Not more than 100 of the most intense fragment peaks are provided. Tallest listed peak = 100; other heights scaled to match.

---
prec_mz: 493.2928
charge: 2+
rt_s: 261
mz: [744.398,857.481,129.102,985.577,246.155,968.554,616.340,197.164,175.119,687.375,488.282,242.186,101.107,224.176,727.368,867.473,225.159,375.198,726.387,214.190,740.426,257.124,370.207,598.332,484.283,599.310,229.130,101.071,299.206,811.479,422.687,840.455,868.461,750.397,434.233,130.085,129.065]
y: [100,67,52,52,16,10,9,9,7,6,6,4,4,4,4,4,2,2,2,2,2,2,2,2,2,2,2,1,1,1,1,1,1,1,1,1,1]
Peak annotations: 744.398 = y7, 857.481 = y8, 985.577 = prec, 246.155 = y2, 616.340 = y5, 175.119 = y1, 687.375 = y6, 488.282 = y4, 242.186 = b2, 101.107 = a1, 224.176 = b2-H2O, 727.368 = y7-NH3, 225.159 = b2-NH3, 375.198 = y3, 726.387 = y7-H2O, 214.190 = a2, 740.426 = b7, 257.124 = int. GAQ, 370.207 = int. LGAQ, 598.332 = y5-H2O, 484.283 = prec-H2O++, 599.310 = y5-NH3, 229.130 = y2-NH3, 101.071 = immonium Q, 299.206 = b3, 840.455 = y8-NH3, 129.065 = int. GA
Matches:
1. KLGAQLEAR: 99%
Elemental formula: C42H76N14O13; Theoretical neutral mass: 984.5716 Da; Intensity explained: 79%; Bond coverage: 8 of 8; Order not fixed by the main ion series: none

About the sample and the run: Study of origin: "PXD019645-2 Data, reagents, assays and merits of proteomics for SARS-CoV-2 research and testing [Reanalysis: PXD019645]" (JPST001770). Digestion was done with trypsin. Instrument = Orbitrap Fusion Lumos.